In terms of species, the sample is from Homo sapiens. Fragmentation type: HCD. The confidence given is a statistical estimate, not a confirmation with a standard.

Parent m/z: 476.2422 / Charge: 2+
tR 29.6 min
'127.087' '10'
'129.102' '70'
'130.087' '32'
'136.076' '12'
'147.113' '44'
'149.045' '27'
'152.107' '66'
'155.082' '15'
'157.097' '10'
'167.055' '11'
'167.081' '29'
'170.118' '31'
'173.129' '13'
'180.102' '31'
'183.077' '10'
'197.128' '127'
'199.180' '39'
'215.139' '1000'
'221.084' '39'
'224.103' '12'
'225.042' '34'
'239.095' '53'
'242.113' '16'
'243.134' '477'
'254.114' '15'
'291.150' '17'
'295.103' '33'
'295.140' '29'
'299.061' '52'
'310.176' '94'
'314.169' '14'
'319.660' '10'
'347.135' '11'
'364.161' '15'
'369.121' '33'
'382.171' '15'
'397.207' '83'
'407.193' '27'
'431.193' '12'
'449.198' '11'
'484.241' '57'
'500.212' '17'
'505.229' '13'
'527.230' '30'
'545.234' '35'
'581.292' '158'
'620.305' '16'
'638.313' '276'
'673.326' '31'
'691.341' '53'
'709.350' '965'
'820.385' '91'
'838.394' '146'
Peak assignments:
y1 +K 147.113
y2 +Y 310.176
y3 +S 397.207
y4 +S 484.241
y5 +P 581.292
y5(2+) 291.150
y6 +G 638.313
y6(2+) 319.660
y7 +A 709.350
y8 +E 838.394
b2 +LE 243.134
b3 +A 314.169
y1-H2O 129.102
y1-NH3 130.087
y6-H2O 620.305
y7-H2O 691.341
y8-H2O 820.385
a2 215.139
int(GP-CO) 127.087
int(GP) 155.082
int(GPS-H2O) 224.103
int(GPS) 242.113
immonium Y 136.076
Likeliest peptide: LEAGPSSYK 0.99
Modified residues: none
Chemical formula: C42H66N10O15
Calculated mass: 950.4709 Da
Intensity explained: 80%
Backbone bonds with an ion: 8 of 8
Organism: Homo sapiens